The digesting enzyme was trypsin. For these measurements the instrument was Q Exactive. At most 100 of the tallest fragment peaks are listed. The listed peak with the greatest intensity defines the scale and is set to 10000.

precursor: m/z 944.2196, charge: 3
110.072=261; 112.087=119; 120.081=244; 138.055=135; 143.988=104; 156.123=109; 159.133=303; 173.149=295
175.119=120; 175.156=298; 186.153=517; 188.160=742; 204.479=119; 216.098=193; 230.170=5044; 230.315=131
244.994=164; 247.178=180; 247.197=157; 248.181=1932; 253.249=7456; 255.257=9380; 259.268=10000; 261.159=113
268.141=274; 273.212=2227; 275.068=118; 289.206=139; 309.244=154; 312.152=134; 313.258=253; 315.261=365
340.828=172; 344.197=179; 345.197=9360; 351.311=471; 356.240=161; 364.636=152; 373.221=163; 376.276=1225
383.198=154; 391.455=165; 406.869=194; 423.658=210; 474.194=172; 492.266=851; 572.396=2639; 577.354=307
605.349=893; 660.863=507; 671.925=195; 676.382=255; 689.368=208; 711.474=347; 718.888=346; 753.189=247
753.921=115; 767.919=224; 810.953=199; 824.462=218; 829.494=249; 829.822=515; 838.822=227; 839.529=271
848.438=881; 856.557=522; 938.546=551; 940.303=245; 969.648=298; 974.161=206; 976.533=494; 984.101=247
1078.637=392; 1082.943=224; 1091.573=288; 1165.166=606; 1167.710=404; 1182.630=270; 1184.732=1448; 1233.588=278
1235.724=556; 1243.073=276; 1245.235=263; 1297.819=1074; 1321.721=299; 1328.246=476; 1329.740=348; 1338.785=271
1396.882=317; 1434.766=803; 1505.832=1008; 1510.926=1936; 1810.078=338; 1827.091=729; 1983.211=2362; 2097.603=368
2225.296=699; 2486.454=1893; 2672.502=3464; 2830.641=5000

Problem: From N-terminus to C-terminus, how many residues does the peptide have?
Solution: Residues: 19.

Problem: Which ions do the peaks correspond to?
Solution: {"b1": 345.197, "intact tag": 230.170, "prec": 2830.641, "y3": 572.396, "y13": 1983.211, "y11": 1510.926, "y18": 2486.454, "y8": 1184.732, "y1": 376.276, "y9": 1297.819, "b3": 605.349, "b6": 848.438, "b2": 492.266, "b9": 1434.766, "prec-NH3+++": 938.546, "y5": 856.557, "y18+++ M+1": 829.822, "b8++": 660.863, "y8-NH3": 1167.710, "y4-NH3": 711.474, "y10": 1396.882, "a3": 577.354, "y6": 969.648, "y5-NH3": 839.529, "b4": 676.382, "y18+++": 829.494, "F immonium": 120.081, "y4-NH3++": 356.240, "R-NH3 immonium": 112.087}

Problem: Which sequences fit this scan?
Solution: [TMT6plex]-N[Deamidated]FLAGDK[TMT6plex]DNVISQIQRPVK[TMT6plex] [very strong]